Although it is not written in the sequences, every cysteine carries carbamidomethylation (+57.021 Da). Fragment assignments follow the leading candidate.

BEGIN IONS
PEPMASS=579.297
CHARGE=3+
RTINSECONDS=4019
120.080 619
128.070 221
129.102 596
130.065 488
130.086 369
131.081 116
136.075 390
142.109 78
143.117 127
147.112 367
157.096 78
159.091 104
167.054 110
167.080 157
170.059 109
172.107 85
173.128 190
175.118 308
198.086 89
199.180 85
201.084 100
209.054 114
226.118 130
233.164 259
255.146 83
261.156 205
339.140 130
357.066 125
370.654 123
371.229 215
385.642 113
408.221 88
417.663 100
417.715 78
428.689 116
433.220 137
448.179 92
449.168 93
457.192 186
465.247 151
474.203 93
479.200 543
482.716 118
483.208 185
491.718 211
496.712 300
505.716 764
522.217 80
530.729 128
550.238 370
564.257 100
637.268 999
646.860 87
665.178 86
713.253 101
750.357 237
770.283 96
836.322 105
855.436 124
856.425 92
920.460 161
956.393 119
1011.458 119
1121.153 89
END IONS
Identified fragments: 120.080 -> immonium F | 175.118 -> y1 | 233.164 -> a2 | 261.156 -> b2 | 371.229 -> internal-SIGI | 479.200 -> y4 | 550.238 -> y5 | 637.268 -> y6 | 750.357 -> y7 | 855.436 -> b9-H2O | 856.425 -> b9-NH3 | 920.460 -> y9
Peptide: IFNGPSSIGIISAGSCR
Match confidence: fairly confident
Not ruled out: nothing close
Modified residues: only the fixed ones
Calculated mass: 1734.8723 Da
Matched intensity: 33%
Bond coverage: 7 of 16
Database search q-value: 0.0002
Protein: ATP citrate lyase, alpha subunit (aclA, A0A0K2G940)
Position in protein: 132-148
Species: Nitrospira moscoviensis
Apparently also in the isolation window: RFEMYNDTVLGFNK, charge 3, m/z 578.61; its peaks: 147.112 -> y1 | 408.221 -> y3 | 433.220 -> b3 | 465.247 -> y4 | 564.257 -> b4 | 956.393 -> b7

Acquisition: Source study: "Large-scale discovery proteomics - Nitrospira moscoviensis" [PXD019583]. Sample origin: Nitrospira moscoviensis. Sample details: run type: fraction series; strain: M-1; genome: NZ_CP011801.1; material: cells; medium: NOB mineral salts medium with nitrite; setting: membrane bioreactor, steady state; extract: soluble protein fraction, high pH reversed-phase fractionated; fraction: high pH fraction 8. The digesting enzyme was trypsin. Analysis was carried out on Q Exactive.